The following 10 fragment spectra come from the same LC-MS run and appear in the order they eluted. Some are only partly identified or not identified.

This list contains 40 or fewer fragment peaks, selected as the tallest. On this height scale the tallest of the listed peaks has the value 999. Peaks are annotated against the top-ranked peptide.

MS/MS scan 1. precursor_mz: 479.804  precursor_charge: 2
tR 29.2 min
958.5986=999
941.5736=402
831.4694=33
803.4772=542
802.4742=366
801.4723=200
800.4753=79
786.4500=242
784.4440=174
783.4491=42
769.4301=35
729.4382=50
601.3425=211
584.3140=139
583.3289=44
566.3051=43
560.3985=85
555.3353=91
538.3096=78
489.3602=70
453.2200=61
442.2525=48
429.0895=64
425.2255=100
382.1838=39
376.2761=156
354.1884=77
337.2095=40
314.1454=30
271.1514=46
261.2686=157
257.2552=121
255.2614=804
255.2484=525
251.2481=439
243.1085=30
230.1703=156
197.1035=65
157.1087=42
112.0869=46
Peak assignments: 112.09 [Imm-R-NH3], 197.10 [b2-NH3], 230.17 [intact tag], 271.15 [b3], 376.28 [y1], 382.18 [b4-NH3], 453.22 [b5-NH3], 489.36 [y2], 555.34 [a6], 560.40 [y3], 566.31 [b6-NH3], 583.33 [b6], 958.60 [precursor]
Sequence: RGGQALK(+229.16) [moderate]

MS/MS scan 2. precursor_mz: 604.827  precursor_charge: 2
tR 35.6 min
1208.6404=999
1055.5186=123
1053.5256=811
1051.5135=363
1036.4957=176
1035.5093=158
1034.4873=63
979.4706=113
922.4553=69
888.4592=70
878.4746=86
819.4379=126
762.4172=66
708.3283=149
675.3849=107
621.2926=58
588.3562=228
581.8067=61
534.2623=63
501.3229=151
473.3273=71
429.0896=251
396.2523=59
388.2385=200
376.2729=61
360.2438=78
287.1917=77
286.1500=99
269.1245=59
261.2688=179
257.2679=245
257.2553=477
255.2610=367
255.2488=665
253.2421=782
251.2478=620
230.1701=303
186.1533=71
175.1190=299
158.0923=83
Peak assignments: 158.09 [y1-NH3], 175.12 [y1], 230.17 [intact tag], 286.15 [y2-NH3], 287.19 [b1], 360.24 [a2], 388.24 [b2], 473.33 [a3], 501.32 [b3], 534.26 [y5], 588.36 [b4], 621.29 [y6], 675.38 [b5], 708.33 [y7], 762.42 [b6], 819.44 [b7], 888.46 [b8-H2O], 922.46 [y9], 1208.64 [precursor]
Sequence: (+229.16)-GTISSSGSQR [very strong]

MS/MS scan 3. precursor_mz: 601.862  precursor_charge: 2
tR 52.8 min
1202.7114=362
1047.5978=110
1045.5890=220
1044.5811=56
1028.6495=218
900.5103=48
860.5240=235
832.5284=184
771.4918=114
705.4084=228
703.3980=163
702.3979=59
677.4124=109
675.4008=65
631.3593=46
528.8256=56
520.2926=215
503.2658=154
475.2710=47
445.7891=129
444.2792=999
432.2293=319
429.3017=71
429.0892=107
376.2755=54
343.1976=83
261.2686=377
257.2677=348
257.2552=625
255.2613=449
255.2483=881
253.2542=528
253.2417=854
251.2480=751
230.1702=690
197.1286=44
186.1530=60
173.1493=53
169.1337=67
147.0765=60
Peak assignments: -
Sequence: unidentified

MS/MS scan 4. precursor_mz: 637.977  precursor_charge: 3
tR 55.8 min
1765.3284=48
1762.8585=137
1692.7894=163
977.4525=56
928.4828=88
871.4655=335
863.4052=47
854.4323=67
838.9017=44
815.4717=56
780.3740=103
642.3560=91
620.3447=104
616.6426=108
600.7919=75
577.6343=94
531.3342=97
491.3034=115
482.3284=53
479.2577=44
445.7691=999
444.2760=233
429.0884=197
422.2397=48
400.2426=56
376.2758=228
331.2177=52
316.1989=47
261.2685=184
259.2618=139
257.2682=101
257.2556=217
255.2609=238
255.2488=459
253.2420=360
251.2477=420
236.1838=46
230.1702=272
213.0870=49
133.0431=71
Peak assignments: 133.04 [Imm-C(cam)], 230.17 [intact tag], 376.28 [y1], 482.33 [b2-NH3], 491.30 [y2], 616.64 [precursor-CH4SO+++], 620.34 [y3], 642.36 [b3-NH3], 780.37 [y4], 854.43 [b5-NH3], 871.47 [b5], 928.48 [b6], 977.45 [y7-CH4SO]
Sequence: (+229.16)-RIC(+57.02)PDGGM(+15.99)C(+57.02)EDK(+229.16) [very strong]

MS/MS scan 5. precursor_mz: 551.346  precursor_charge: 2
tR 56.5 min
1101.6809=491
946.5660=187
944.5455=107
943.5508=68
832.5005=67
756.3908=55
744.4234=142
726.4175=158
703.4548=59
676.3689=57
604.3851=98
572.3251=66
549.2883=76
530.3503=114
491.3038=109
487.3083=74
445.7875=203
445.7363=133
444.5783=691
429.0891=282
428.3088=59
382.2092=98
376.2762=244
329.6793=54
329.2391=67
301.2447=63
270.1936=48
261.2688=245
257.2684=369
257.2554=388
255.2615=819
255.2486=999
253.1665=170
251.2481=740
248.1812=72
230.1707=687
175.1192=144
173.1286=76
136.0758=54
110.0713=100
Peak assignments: 230.17 [intact tag], 253.17 [b2-NH3], 270.19 [b2], 376.28 [y1], 382.21 [b3-NH3], 491.30 [y2], 604.39 [y3], 703.45 [y4], 726.42 [b6], 832.50 [y5], 1101.68 [precursor]
Sequence: LREVLDK(+229.16) [strong]

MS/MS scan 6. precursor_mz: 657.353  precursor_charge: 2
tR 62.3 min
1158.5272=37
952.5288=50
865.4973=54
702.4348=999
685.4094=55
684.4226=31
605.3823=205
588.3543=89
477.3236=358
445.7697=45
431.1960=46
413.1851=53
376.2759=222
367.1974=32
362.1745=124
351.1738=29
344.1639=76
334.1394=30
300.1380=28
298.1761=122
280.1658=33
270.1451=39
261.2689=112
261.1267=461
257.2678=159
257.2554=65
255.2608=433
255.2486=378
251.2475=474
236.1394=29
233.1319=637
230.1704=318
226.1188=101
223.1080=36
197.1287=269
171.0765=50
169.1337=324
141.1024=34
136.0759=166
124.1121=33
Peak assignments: 136.08 [Imm-Y], 197.13 [b2-CH4SO], 226.12 [int(PQ)], 230.17 [intact tag], 233.13 [a2], 261.13 [b2], 298.18 [b3-CH4SO], 344.16 [b3-H2O], 362.17 [b3], 376.28 [y1], 431.20 [b4-H2O], 477.32 [y2], 588.35 [y3-NH3], 605.38 [y3], 684.42 [y4-H2O], 685.41 [y4-NH3], 702.43 [y4], 865.50 [y5], 952.53 [y6]
Sequence: M(+15.99)LTSYPQTK(+229.16) [very strong]

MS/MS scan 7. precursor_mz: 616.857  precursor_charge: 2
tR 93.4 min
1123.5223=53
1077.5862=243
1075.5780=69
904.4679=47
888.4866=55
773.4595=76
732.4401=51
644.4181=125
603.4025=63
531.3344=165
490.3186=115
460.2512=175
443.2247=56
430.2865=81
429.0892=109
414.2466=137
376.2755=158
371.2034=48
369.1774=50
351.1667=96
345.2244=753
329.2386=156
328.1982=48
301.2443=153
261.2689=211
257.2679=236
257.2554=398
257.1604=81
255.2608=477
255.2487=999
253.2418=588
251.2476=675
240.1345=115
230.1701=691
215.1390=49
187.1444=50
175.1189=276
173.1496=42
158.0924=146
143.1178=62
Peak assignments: 158.09 [y1-NH3], 175.12 [y1], 230.17 [intact tag], 301.24 [a1], 328.20 [y3-NH3], 329.24 [b1], 345.22 [y3], 430.29 [b2], 443.22 [y4-NH3], 460.25 [y4], 531.33 [b3], 644.42 [b4], 773.46 [b5], 888.49 [b6], 904.47 [y8]
Sequence: (+229.16)-VTTLEN(+0.98)GLR [very strong]

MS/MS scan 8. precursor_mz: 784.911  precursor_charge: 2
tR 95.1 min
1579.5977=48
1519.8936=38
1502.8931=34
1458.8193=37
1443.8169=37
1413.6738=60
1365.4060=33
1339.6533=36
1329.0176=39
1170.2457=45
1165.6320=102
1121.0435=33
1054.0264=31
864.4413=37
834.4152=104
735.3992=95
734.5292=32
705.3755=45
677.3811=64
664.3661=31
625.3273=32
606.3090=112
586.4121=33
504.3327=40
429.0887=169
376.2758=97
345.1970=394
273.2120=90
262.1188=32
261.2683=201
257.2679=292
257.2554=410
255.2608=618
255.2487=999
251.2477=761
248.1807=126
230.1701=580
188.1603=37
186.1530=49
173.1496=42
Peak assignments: 230.17 [intact tag], 345.20 [b1], 376.28 [y1], 504.33 [y2], 606.31 [b3], 664.37 [y3], 677.38 [a4], 705.38 [b4], 735.40 [y4], 834.42 [b5], 864.44 [y5]
Sequence: (+229.16)-N(+0.98)FNVEAC(+57.02)QK(+229.16) [very strong]

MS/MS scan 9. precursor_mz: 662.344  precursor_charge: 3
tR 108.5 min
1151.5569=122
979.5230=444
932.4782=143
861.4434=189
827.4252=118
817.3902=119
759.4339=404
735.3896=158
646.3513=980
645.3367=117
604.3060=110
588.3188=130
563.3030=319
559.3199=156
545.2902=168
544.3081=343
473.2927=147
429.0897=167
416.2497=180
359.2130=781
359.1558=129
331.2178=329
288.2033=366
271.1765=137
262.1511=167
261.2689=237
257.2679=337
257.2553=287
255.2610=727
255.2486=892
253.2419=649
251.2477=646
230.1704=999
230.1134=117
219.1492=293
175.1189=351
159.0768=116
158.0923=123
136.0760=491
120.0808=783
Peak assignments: 158.09 [y1-NH3], 175.12 [y1], 230.17 [intact tag], 262.15 [y2], 416.25 [b1], 544.31 [b2], 604.31 [y5], 827.43 [b5], 861.44 [y8], 932.48 [y9]
Sequence: (+229.16)-WQPGEEPAGSIVQDSR [strong]

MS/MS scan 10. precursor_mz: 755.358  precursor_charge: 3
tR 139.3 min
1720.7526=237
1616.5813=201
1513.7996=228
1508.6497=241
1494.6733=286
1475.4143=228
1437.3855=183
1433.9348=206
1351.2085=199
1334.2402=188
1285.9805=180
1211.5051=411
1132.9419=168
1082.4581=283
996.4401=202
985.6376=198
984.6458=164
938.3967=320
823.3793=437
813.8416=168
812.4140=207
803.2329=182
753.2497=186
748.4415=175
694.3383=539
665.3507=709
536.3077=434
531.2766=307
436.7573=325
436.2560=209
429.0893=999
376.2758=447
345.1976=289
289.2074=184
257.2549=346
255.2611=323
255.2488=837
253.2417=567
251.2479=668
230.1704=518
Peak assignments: 230.17 [intact tag], 345.20 [b1], 376.28 [y1], 531.28 [b2], 536.31 [y2], 665.35 [y3], 694.34 [b3], 812.41 [y4], 823.38 [b4], 938.40 [b5], 1082.46 [b7], 1211.51 [b8]
Sequence: (+229.16)-DWYEN(+0.98)GSEIQFEC(+57.02)K(+229.16) [very strong]

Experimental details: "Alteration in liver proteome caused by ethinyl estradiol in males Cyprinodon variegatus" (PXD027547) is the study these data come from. The material is from Cyprinodon variegatus. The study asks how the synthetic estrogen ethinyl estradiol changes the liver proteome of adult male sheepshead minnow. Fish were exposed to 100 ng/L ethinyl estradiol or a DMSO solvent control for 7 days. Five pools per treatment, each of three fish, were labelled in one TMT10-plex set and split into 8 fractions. The sample: run type: fraction series; material: liver; sex: male; TMT mix: 5 ethinyl estradiol 100 ng/L pools and 5 solvent control (DMSO) pools; time: 7 days exposure. The proteins were cleaved with trypsin. The instrument in this experiment was LTQ Orbitrap Elite.